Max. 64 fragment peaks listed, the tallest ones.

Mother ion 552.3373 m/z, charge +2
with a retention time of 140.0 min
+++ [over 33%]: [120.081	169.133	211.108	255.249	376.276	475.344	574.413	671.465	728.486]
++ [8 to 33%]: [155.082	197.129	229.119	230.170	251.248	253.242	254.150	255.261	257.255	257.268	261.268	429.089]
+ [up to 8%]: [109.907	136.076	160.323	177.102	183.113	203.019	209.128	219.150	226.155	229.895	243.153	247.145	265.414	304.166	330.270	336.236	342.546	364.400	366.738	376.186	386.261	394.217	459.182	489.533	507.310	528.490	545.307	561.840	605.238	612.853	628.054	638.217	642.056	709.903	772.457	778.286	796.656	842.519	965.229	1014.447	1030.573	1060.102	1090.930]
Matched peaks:
- 475.344: y2
- 376.276: y1
- 120.081: imm F
- 574.413: y3
- 211.108: b2-18
- 169.133: int. PV-28
- 671.465: y4
- 728.486: y5
- 155.082: int. GP
- 230.170: whole tag
- 254.150: int. GPV
- 229.119: b2
- 197.129: int. PV
- 376.186: b3
- 336.236: y4^2
- 219.150: int. VF-28
- 247.145: int. VF
- 304.166: int. VFG
Possible identities:
- (+42.01)-SVFGPVVK(+229.16): 99%
PTMs: acetylation on the N-terminus and a TMT 6/10/11-plex tag on K8 | Chemical formula: C50[13C]4H87N10[15N]O13 | Precursor error: +1.0 ppm | Share of listed intensity explained: 63% | Species: Cyprinodon variegatus | Order not shown by the fragments: S1-V2

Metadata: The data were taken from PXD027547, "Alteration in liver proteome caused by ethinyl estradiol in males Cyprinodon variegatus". Origin (species): Cyprinodon variegatus. Conditions of this sample: run type: fraction series; material: liver; sex: male; TMT mix: 5 ethinyl estradiol 100 ng/L pools and 5 solvent control (DMSO) pools; time: 7 days exposure. The sample was digested using trypsin. Measured on LTQ Orbitrap Elite.